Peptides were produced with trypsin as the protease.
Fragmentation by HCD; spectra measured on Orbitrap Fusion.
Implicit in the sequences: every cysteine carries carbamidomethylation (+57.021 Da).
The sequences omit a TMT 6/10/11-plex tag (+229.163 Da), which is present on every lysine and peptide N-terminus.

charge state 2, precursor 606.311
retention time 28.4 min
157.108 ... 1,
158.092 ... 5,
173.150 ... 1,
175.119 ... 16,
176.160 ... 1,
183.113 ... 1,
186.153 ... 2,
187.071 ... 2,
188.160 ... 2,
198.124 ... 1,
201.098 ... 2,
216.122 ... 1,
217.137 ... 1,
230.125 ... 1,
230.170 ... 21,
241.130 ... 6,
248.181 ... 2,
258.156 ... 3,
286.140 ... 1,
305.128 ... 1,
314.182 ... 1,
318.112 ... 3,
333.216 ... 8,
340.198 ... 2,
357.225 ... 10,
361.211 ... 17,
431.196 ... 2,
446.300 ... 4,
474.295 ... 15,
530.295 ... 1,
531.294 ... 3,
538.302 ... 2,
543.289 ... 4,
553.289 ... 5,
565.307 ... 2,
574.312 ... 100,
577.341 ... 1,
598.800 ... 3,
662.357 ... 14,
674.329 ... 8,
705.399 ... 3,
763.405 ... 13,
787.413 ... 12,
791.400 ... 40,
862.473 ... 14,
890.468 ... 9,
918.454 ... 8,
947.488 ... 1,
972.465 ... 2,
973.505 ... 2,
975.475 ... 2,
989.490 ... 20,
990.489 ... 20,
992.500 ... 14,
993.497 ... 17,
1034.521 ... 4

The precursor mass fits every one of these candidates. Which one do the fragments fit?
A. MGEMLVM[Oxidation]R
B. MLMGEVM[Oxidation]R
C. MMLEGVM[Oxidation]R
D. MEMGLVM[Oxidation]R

MLMGEVM[Oxidation]R, candidate B. Matched b and y ions: 4 for A, 6 for B, 4 for C and 4 for D.

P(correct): 0.99
What each peak is: 175.119 [y1], 361.211 [b1], 474.295 [b2], 662.357 [b4], 791.400 [b5], 890.468 [b6], 157.108 [y1-H2O], 158.092 [y1-NH3], 258.156 [y2-CH4SO], 305.128 [y2-NH3], 357.225 [y3-CH4SO], 543.289 [y5-CH4SO], 674.329 [y6-CH4SO], 787.413 [y7-CH4SO], 973.505 [b7-CH4SO], 333.216 [a1], 446.300 [a2], 577.341 [a3], 763.405 [a5], 862.473 [a6], 574.312 [precursor-CH4SO^2], 286.140 [int. GEV], 318.112 [int. MGE], 431.196 [int. LMGE], 230.170 [tag ion]